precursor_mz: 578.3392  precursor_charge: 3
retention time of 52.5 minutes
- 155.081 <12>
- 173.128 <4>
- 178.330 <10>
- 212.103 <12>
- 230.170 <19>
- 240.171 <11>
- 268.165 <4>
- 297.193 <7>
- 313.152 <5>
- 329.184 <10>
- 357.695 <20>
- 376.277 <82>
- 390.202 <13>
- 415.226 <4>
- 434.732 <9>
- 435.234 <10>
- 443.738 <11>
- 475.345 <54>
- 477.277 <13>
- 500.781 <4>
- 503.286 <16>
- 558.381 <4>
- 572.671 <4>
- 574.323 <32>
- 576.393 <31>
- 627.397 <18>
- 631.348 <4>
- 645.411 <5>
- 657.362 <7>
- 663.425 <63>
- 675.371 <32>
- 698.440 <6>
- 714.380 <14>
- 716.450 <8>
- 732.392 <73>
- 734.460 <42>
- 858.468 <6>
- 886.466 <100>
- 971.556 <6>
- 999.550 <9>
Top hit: [TMT6plex]-C[Carbamidomethyl]LATGPGIASTVK[TMT6plex] (confidence 99%)
Modified residues: a TMT 6/10/11-plex tag on the N-terminus, carbamidomethylation on C1 and a TMT 6/10/11-plex tag on K13
Molecular formula: C70[13C]8H135N17[15N]2O22S
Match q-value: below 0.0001
Protein: Filamin-B (FLNB, O75369)
Location: 1617-1629
Precursor neutral mass: 1731.996 Da
Order not shown by the fragments: P6-G7
Peaks accounted for: GP internal (155.081), GPG internal (212.103), cleaved tag (230.170), PGI internal (268.165), TGPG internal (313.152), GIAS internal (329.184), y1 (376.277), b1 (390.202), y2 (475.345), b2 (503.286), y3-H2O (558.381), p-NH3(3+) (572.671), b3 (574.323), y3 (576.393), y4-H2O (645.411), b4-H2O (657.362), y4 (663.425), b4 (675.371), b5-H2O (714.380), y5-H2O (716.450), b5 (732.392), y5 (734.460), a7 (858.468), b7 (886.466), a8 (971.556), b8 (999.550)

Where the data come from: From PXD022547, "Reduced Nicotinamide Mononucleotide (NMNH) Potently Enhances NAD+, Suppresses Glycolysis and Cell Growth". The material is from Homo sapiens. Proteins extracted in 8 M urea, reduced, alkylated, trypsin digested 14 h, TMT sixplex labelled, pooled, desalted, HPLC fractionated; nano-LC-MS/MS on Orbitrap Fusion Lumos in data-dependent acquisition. Sample details: material: cultured cells. Digested with trypsin. How were the spectra acquired? On Orbitrap Fusion Lumos, using HCD.